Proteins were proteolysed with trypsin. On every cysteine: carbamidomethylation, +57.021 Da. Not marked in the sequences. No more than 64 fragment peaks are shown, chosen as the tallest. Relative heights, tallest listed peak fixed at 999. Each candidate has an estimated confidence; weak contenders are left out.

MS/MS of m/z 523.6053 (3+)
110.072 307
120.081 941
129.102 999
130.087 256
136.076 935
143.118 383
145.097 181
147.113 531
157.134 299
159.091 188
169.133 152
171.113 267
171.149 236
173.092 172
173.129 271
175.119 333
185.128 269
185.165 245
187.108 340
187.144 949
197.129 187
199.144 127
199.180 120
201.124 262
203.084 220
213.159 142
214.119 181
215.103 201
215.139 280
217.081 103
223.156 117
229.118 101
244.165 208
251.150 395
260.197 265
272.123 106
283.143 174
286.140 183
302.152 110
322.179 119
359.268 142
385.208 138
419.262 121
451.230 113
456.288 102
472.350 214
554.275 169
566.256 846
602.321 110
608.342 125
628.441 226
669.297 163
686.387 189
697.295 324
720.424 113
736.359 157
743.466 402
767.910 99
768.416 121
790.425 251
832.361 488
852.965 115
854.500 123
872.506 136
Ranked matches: {"HLEADMEDGVLVIK": "99%"}
PTMs: none | Chemical formula: C68H113N17O23S | Theoretical neutral mass: 1567.7916 Da | Share of listed intensity explained: 33% | Bond coverage: 10 of 13 | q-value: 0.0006 | Residues whose order the peaks leave open: H1-L2, E3-A4, G9-V10
Marked peaks: 129.10: y1-18, 566.26: b5, 147.11: y1, 743.47: y7, 251.15: b2, 697.30: b6, 110.07: immonium H, 260.20: y2, 130.09: y1-17, 628.44: y6, 472.35: y4, 359.27: y3, 385.21: int(DGVL), 872.51: y8, 854.50: y8-18, 223.16: a2, 451.23: b4, 272.12: int(DGV)